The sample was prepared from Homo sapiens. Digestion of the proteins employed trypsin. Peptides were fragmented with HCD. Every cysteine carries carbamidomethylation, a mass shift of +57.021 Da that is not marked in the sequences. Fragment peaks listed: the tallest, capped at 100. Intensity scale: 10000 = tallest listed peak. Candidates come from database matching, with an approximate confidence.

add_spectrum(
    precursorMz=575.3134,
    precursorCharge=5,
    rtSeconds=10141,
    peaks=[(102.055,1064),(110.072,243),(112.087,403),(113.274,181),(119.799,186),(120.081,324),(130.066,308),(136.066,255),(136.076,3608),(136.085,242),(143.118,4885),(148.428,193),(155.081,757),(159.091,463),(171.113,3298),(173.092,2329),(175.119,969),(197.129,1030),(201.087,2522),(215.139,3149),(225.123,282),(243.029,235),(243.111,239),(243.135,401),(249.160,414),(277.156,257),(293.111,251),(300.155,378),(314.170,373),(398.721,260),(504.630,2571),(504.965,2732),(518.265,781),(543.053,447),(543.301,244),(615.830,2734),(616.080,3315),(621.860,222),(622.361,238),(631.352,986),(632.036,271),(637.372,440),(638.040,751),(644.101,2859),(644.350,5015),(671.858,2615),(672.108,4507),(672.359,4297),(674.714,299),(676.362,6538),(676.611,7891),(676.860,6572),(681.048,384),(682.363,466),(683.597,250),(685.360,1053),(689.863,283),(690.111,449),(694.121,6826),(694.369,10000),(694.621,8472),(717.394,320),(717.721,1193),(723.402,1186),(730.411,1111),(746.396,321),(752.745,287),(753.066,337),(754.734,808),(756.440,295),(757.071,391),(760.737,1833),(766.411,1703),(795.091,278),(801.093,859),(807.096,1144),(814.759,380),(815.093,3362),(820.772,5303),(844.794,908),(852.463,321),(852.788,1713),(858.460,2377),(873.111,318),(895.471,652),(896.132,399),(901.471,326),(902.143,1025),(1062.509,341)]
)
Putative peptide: VAELYEEELRELRRQVEVLTNQR
Match probability: 99%
Also possible: none
PTMs: none | Chemical formula: C123H206N38O41 | Share of listed intensity explained: 25% | Bonds covered: 12 of 22 | Organism: Homo sapiens
Assignments:
m/z 175.12: y1
m/z 518.27: y4
m/z 631.35: y5
m/z 730.41: y6
m/z 621.86: y10^2
m/z 756.44: y12^2
m/z 504.63: y12^3
m/z 637.37: y15^3
m/z 723.40: y17^3
m/z 766.41: y18^3
m/z 820.77: y19^3
m/z 858.46: y20^3
m/z 901.47: y21^3
m/z 171.11: b2
m/z 300.16: b3
m/z 143.12: a2
m/z 314.17: int AEL
m/z 102.06: imm. E
m/z 112.09: imm. R-NH3
m/z 136.08: imm. Y
m/z 504.97: y12^3 isotope
m/z 622.36: y10^2 isotope